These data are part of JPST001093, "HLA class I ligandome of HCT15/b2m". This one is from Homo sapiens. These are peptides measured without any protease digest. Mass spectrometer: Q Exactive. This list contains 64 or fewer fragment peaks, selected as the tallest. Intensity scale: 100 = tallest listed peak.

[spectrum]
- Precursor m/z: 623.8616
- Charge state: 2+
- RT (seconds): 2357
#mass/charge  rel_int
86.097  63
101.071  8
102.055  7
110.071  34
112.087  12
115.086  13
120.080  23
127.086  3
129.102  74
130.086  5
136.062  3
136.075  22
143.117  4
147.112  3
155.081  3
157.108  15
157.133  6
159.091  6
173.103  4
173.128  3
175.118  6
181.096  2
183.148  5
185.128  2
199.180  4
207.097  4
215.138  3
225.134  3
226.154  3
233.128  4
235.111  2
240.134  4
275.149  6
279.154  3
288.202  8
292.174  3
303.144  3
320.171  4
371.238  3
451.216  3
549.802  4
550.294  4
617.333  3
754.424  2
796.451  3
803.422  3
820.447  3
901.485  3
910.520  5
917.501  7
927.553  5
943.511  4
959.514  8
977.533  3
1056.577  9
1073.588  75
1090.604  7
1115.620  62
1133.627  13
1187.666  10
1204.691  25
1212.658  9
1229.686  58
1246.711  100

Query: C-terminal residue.
Residue: leucine or isoleucine (L/I).

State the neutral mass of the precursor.
By the relation M = (m/z − 1.00728) × 2, M is 1245.709 Da.

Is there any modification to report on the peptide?
No, nothing to report.

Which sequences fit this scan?
RYPSLWRRL, 99%

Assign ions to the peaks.
precursor at 1246.711, y8-NH3 at 1073.588, imm(L/I) at 86.097, b8 at 1115.620, imm(Y) at 136.075, imm(R-NH3) at 112.087, b7 at 959.514, y2 at 288.202, y8 at 1090.604, imm(W) at 159.091, y7 at 927.553, y7-NH3 at 910.520, b8-NH3 2+ at 549.802, b2 at 320.171, int PSLWRR at 796.451, b2-NH3 at 303.144, a2 at 292.174, b5 at 617.333, b6 at 803.422

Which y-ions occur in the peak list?
y2, y7 and y8.

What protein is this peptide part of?
SWI/SNF-related matrix-associated actin-dependent regulator of chromatin subfamily B member 1 (SMARCB1, Q12824), residues 46 to 54.

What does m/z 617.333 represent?
The ion observed at m/z 617.333 is b5. It represents the first 5 residues (RYPSL), charge 1+.

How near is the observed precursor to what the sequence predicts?
The m/z should be 623.8620 in theory, so the error is -0.7 ppm.